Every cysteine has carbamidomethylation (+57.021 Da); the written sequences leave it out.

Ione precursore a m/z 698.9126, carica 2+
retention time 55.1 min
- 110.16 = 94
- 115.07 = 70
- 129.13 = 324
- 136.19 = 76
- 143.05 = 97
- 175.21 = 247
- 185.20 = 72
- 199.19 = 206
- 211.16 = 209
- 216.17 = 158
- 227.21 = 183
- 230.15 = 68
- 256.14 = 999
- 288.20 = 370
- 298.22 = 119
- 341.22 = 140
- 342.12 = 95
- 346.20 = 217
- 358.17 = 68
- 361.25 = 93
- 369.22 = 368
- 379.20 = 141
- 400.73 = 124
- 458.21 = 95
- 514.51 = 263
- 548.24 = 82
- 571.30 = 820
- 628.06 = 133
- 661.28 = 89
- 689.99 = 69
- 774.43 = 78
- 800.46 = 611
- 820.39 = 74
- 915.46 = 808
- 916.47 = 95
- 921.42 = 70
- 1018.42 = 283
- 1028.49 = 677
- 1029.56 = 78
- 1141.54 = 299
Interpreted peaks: 175.21 = y1, 288.20 = y2, 571.30 = y5, 800.46 = y7, 400.73 = y7++, 915.46 = y8, 458.21 = y8++, 1028.49 = y9, 1141.54 = y10, 628.06 = y11++, 143.05 = b2, 256.14 = b3, 369.22 = b4, 115.07 = a2, 341.22 = a4, 689.99 = parent-H2O++, 916.47 = y8 M+1, 1029.56 = y9 M+1
Candidates, best first:
1. AAILLDTKGPEIR	confident
Modified residues: none | Formula: C62H109N17O19 | Mass error: +1.5 ppm | Matched intensity: 67% | Bonds covered: 8 of 12 | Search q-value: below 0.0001

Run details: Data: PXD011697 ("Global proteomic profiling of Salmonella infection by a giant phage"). organism=Salmonella phage SPN3US. Conditions of this sample: material: cells; medium: M9CA medium with glucose. The proteins underwent trypsin digestion. Tandem mass spectra were obtained on Orbitrap Fusion Lumos. Fragment masses are of low resolution, good to about 0.5 m/z.